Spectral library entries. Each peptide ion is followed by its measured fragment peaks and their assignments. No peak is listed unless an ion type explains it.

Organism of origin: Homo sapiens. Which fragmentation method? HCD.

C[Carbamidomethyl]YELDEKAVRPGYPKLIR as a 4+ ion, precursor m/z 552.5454
mz:102.054 ab:12 = imm(E), mz:133.043 ab:31 = a1, mz:136.075 ab:32 = imm(Y), mz:226.154 ab:15 = internal PK,
mz:293.110 ab:8 = internal YE, mz:296.105 ab:79 = a2, mz:313.720 ab:13 = y5(2+), mz:324.099 ab:20 = b2,
mz:401.285 ab:19 = y3, mz:453.144 ab:12 = b3, mz:466.632 ab:11 = y12(3+), mz:509.640 ab:24 = y13(3+),
mz:529.388 ab:9 = y4, mz:548.040 ab:100 = precursor-18(4+), mz:548.289 ab:99 = precursor-17(4+), mz:585.678 ab:41 = y15(3+),
mz:599.876 ab:13 = y10(2+), mz:628.692 ab:64 = y16(3+), mz:635.393 ab:68 = y11(2+), mz:683.047 ab:36 = y17(3+),
mz:699.443 ab:15 = y12(2+), mz:763.956 ab:13 = y13(2+), mz:821.476 ab:27 = y14(2+), mz:878.009 ab:13 = y15(2+)
Confidence: very strong

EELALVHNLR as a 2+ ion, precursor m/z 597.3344
mz:102.055 ab:16 = a1, mz:110.071 ab:27 = imm(H), mz:157.133 ab:10 = internal LA-28, mz:175.118 ab:33 = y1,
mz:185.128 ab:17 = internal LA, mz:231.096 ab:44 = a2, mz:241.081 ab:26 = b2-18, mz:252.108 ab:5 = internal HN,
mz:259.091 ab:86 = b2, mz:288.201 ab:5 = y2, mz:298.210 ab:5 = internal LAL, mz:319.688 ab:13 = y5(2+),
mz:354.165 ab:48 = b3-18, mz:372.174 ab:20 = b3, mz:376.230 ab:6 = y6(2+), mz:402.244 ab:25 = y3,
mz:411.748 ab:12 = y7(2+), mz:425.202 ab:25 = b4-18, mz:443.212 ab:17 = b4, mz:468.292 ab:5 = y8(2+),
mz:522.274 ab:10 = y4-17, mz:538.284 ab:4 = b5-18, mz:539.302 ab:98 = y4, mz:588.324 ab:8 = precursor-18(2+),
mz:588.827 ab:10 = precursor-18(2+) iso1, mz:638.371 ab:100 = y5, mz:751.454 ab:69 = y6, mz:822.488 ab:73 = y7,
mz:935.575 ab:33 = y8
Confidence: very strong

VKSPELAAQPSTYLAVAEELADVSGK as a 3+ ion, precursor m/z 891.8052
mz:101.072 ab:17 = imm(Q), mz:129.103 ab:51 = y1-18, mz:136.076 ab:22 = imm(Y), mz:147.113 ab:11 = y1,
mz:171.113 ab:11 = internal AV, mz:185.129 ab:10 = internal LA, mz:200.103 ab:31 = internal AQ, mz:204.135 ab:21 = y2,
mz:227.103 ab:13 = internal PE, mz:228.171 ab:10 = b2, mz:268.130 ab:13 = internal PST-18, mz:271.140 ab:24 = internal AAQ,
mz:286.140 ab:9 = internal PST, mz:291.166 ab:46 = y3, mz:390.236 ab:25 = y4, mz:449.203 ab:8 = internal PSTY,
mz:505.262 ab:33 = y5, mz:562.287 ab:11 = internal PSTYL, mz:576.300 ab:42 = y6, mz:610.321 ab:10 = internal PELAAQ,
mz:633.324 ab:22 = internal PSTYLA, mz:689.384 ab:30 = y7, mz:725.425 ab:10 = b7, mz:743.406 ab:9 = b14(2+),
mz:778.920 ab:15 = b15(2+), mz:796.458 ab:13 = b8, mz:818.426 ab:35 = y8, mz:924.516 ab:38 = b9,
mz:929.455 ab:9 = y9-18, mz:947.468 ab:54 = y9, mz:1018.506 ab:100 = y10, mz:1117.576 ab:54 = y11,
mz:1188.613 ab:51 = y12, mz:1301.697 ab:13 = y13, mz:1464.759 ab:12 = y14
Confidence: very strong

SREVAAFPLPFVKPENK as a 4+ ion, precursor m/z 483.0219
mz:102.055 ab:2 = imm(E), mz:120.081 ab:100 = imm(F), mz:129.102 ab:18 = y1-18, mz:130.086 ab:2 = y1-17,
mz:147.112 ab:8 = y1, mz:183.149 ab:41 = internal PL-28, mz:211.144 ab:13 = internal PL, mz:217.133 ab:14 = internal FP-28,
mz:227.114 ab:3 = b2-17, mz:244.128 ab:2 = y4(2+), mz:245.128 ab:18 = internal FP, mz:261.155 ab:8 = y2,
mz:344.198 ab:7 = internal PFV, mz:345.192 ab:2 = a3, mz:356.157 ab:2 = b3-17, mz:373.180 ab:6 = b3,
mz:390.231 ab:2 = y10(3+), mz:472.251 ab:7 = b4, mz:479.771 ab:44 = y8(2+), mz:487.249 ab:21 = y4,
mz:515.294 ab:9 = a5, mz:543.288 ab:23 = b5, mz:584.835 ab:3 = y10(2+), mz:586.327 ab:19 = a6,
mz:614.325 ab:59 = b6, mz:698.383 ab:3 = internal PFVKPE, mz:714.411 ab:10 = y6, mz:733.398 ab:3 = a7,
mz:761.391 ab:10 = b7, mz:861.480 ab:8 = y7, mz:958.534 ab:22 = y8
Confidence: very strong